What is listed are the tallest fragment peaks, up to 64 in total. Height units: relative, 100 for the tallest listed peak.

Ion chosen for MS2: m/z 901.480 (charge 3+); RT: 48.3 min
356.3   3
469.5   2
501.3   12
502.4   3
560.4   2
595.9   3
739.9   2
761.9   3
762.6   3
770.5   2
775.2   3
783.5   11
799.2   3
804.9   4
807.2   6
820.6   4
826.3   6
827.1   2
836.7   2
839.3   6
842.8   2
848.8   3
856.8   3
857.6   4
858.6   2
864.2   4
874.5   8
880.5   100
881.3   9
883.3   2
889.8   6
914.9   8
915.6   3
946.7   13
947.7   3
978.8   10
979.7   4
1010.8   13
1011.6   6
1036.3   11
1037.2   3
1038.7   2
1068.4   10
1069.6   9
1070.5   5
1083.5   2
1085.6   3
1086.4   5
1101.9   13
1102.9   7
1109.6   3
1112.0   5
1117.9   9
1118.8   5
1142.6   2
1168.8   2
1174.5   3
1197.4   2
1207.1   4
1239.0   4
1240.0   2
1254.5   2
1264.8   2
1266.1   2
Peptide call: ILEIVDKNTPM(+15.99)LEAFREADNVLR
P(correct): 99%
Alternative assignments: none
PTMs: oxidation on M11 | Monoisotopic mass: 2701.4109 Da | Explained intensity: 46% | Cleavages seen: 6 of 22 | Protein match: Cell division protein FtsZ (ftsZ, P17865) | Position in protein: 169-191 | Taxon: Bacillus subtilis
Peaks accounted for:
mz,ion
880.5,y15-H2O^2+
1010.8,y17^2+
1101.9,b19^2+
946.7,y16^2+
501.3,y4
1068.4,y18^2+
881.3,y15-NH3^2+
1117.9,y19^2+
356.3,b3
502.4,y4 M+1

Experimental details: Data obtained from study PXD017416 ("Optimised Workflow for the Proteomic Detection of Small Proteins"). The sample is from Bacillus subtilis subsp. subtilis str. 168. Recorded for this sample: strain: 168 trp+; material: cells (intracellular proteins); extract: Arg-C digest; method: LTQ Orbitrap Elite, CID. Peptides were fragmented with CID. Fragment masses are of low resolution, good to about 0.5 m/z.